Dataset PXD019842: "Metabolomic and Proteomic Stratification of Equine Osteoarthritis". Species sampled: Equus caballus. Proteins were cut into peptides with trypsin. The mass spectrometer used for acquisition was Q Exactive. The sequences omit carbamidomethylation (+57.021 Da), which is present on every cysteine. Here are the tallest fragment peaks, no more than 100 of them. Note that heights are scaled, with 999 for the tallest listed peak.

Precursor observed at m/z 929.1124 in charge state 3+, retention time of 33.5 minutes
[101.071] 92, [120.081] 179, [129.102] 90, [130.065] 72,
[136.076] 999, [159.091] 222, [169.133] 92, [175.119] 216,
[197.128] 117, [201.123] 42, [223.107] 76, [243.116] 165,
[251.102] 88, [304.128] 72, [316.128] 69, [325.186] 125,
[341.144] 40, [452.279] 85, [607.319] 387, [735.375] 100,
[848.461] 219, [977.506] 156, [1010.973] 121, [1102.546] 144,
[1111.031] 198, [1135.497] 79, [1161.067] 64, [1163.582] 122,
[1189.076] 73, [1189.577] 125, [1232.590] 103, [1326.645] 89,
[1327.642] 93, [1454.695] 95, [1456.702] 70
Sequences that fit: no peptide assigned